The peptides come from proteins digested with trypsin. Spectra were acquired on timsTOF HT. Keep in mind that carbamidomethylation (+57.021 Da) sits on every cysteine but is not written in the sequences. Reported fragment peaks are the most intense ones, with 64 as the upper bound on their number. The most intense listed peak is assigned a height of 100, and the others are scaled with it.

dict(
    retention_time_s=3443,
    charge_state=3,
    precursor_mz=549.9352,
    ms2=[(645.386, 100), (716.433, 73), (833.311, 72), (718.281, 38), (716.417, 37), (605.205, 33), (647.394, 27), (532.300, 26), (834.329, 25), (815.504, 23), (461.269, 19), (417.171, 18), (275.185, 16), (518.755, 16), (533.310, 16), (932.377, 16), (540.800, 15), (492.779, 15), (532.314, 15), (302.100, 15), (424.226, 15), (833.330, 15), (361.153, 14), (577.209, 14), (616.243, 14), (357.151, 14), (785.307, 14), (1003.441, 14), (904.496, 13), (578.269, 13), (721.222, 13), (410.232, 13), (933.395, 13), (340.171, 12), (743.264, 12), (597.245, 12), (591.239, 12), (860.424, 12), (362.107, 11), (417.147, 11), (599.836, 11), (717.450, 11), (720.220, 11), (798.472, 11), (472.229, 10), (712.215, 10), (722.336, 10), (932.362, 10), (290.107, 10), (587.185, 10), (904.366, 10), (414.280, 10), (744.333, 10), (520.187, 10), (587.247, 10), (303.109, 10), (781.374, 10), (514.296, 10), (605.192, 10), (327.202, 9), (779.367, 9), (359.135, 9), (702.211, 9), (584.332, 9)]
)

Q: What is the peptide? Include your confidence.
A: MDDWGIDVALASVQK
Estimated confidence: 99%

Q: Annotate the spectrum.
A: 461.269 = y4+; 532.314 = y5+; 645.386 = y6+; 716.433 = y7+; 815.504 = y8+; 362.107 = b3+; 605.205 = b5+; 718.281 = b6+; 833.311 = b7+; 932.377 = b8+; 514.296 = y5-H2O+; 798.472 = y8-NH3+; 587.185 = b5-H2O+; 577.209 = a5+; 359.135 = int. DWG